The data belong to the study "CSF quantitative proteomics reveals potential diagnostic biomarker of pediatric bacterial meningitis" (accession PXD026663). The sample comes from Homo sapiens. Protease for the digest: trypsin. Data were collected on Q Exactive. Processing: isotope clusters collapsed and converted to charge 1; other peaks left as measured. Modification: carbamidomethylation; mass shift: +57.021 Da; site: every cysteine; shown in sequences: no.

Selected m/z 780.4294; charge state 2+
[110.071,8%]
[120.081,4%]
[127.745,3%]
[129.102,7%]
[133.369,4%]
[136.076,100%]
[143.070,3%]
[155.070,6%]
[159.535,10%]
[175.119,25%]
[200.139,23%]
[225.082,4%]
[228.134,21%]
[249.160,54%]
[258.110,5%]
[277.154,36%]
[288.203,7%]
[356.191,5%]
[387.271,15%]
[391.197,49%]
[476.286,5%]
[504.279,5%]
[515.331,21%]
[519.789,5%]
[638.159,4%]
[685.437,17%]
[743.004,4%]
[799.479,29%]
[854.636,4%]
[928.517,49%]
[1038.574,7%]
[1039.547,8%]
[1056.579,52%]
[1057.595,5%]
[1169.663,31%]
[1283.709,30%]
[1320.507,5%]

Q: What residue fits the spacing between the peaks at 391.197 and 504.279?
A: The gap comes to 113.082. The residue that fits is leucine or isoleucine (L/I), residue mass 113.084.

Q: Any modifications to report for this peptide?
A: No modification to report.

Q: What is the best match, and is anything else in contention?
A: YLNLQENGIQVIR 0.99

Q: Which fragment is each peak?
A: 136.08 [immonium Y]; 175.12 [y1]; 200.14 [int LN-CO]; 228.13 [int LN]; 249.16 [a2]; 258.11 [int QE]; 277.15 [b2]; 288.20 [y2]; 356.19 [int NLQ]; 387.27 [y3]; 391.20 [b3]; 476.29 [a4]; 504.28 [b4]; 515.33 [y4]; 519.79 [y9-H2O^2]; 685.44 [y6]; 799.48 [y7]; 928.52 [y8]; 1038.57 [y9-H2O]; 1039.55 [y9-NH3]; 1056.58 [y9]; 1169.66 [y10]; 1283.71 [y11]

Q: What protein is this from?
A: Leucine-rich repeat-containing protein 4B (LRRC4B, Q9NT99), residues 90 to 102.